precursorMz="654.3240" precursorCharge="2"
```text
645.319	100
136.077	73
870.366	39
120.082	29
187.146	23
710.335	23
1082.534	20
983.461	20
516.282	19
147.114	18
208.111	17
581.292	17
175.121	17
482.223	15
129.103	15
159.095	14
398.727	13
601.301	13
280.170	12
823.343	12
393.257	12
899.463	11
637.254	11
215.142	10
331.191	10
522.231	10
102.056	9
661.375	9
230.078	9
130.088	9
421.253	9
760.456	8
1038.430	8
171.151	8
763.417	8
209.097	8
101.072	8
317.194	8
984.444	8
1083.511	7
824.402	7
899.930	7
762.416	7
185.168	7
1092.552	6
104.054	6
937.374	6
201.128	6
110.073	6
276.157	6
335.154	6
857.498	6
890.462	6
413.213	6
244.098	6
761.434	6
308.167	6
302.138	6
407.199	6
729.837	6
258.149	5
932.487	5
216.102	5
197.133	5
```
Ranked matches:
1. QPVLC[+57.0215]EVFC[+57.0215]R	very strong
Molecular formula: C56H90N16O16S2
Error: +13.2 ppm
Explained intensity: 41%
Backbone bonds with an ion: 8 of 9
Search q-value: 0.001
Observed mass: 1306.633 Da
Peptide ends: one end was not made by the enzyme
Residues whose order the peaks leave open: Q1-P2
Fragment annotation: 175.121 (y1 +R) | 335.154 (y2 +C[+57.0215]) | 482.223 (y3 +F) | 581.292 (y4 +V) | 710.335 (y5 +E) | 870.366 (y6 +C[+57.0215]) | 983.461 (y7 +L) | 1082.534 (y8 +V) | 208.111 (b2-H2O) | 209.097 (b2-NH3) | 308.167 (b3-NH3) | 421.253 (b4-NH3) | 101.072 (a1) | 645.319 (prec-H2O 2+) | 102.056 (Imm-E) | 120.082 (Imm-F)

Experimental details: The sample analysed here came from Homo sapiens. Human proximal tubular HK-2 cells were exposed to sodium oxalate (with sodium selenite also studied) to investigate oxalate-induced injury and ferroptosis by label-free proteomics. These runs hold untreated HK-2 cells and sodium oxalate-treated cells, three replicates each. Sample conditions: strain: HK-2; material: cells; treatment: sodium oxalate. Digestion enzyme: trypsin. Mass spectrometer: Q Exactive. Fragmentation method: HCD.